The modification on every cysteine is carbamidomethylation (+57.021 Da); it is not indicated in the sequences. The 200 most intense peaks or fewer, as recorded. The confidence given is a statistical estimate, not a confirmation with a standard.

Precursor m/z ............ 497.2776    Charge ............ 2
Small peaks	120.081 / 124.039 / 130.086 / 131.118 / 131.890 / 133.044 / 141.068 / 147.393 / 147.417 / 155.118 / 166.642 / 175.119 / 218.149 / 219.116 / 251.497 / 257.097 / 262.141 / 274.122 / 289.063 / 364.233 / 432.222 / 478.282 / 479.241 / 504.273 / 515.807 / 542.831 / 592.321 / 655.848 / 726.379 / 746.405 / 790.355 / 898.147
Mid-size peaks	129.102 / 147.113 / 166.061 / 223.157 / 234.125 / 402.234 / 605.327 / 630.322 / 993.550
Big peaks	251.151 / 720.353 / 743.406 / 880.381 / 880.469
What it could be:
  IHINNPSAK (0.99)
PTMs: none | Molecular formula: C43H72N14O13 | Precursor mass error: +0.3 ppm | Explained intensity: 62% | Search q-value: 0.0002
Interpreted peaks:
* 147.113 = y1
* 218.149 = y2
* 402.234 = y4
* 630.322 = y6
* 743.406 = y7
* 880.469 = y8
* 251.151 = b2
* 364.233 = b3
* 478.282 = b4
* 592.321 = b5
* 129.102 = y1-18
* 130.086 = y1-17
* 726.379 = y7-17
* 432.222 = y8-17(2+)
* 223.157 = a2
* 993.550 = parent
* 479.241 = int(HINN)

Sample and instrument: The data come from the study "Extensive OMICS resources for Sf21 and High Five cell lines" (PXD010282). The study covers Spodoptera frugiperda and Trichoplusia ni. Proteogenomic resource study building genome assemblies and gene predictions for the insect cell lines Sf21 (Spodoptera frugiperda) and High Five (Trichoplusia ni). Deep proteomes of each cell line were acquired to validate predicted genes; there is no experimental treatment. Sample conditions: strain: High Five; material: cells; extract: tryptic peptides, high pH reversed-phase prefractionated; method: MaxQuant Andromeda peak list, HCD FTMS. Enzymatic digestion was performed using trypsin. Fragment peaks have been charge-reduced to 1+ wherever their charge could be determined.